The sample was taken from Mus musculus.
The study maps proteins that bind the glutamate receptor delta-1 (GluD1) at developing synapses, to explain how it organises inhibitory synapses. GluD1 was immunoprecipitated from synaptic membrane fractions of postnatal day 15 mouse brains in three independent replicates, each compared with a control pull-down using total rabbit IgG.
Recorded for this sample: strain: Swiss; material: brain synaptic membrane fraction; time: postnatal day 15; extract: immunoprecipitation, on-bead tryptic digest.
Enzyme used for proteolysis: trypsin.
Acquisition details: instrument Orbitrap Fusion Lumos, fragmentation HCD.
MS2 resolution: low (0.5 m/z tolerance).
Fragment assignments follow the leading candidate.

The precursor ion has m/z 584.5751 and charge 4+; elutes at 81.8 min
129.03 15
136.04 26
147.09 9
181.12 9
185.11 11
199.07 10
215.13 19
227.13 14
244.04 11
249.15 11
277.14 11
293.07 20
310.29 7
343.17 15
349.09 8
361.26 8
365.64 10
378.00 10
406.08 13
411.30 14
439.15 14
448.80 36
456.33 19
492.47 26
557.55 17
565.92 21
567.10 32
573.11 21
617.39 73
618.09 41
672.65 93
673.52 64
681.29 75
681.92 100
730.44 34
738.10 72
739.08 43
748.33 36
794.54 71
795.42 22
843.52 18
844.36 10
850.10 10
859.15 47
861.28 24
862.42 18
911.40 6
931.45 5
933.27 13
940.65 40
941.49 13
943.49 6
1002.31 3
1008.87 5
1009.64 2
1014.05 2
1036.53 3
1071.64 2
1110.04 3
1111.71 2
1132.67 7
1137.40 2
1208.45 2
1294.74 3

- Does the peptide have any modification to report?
  Nope.

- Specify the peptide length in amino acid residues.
  19 residues long.

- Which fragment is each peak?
  129.03 -> y1-H2O, 136.04 -> immonium Y, 147.09 -> y1, 181.12 -> y3++, 227.13 -> b2-NH3, 244.04 -> b2, 310.29 -> b5++, 343.17 -> b3, 361.26 -> y3, 439.15 -> b4-NH3, 456.33 -> b4, 492.47 -> y12+++, 567.10 -> y9++, 573.11 -> y14+++, 617.39 -> y10++, 681.29 -> y11++, 738.10 -> y12++, 748.33 -> b6, 794.54 -> y13++, 843.52 -> b7-H2O, 844.36 -> b7-H2O iso1, 850.10 -> y14-H2O++, 859.15 -> y14++, 861.28 -> b7, 931.45 -> y15-H2O++, 940.65 -> y15++, 1132.67 -> y9

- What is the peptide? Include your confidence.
  QDVIYELIQTELHHVRTLK, 99%

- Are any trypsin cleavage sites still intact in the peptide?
  1 altogether: after R16.

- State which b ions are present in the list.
  b2, b3, b4, b5, b6 and b7.

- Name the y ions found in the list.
  y1, y3, y9, y10, y11, y12, y13, y14 and y15.

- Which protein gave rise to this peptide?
  Rho guanine nucleotide exchange factor 2 (Arhgef2, Q60875), residues 238 to 256.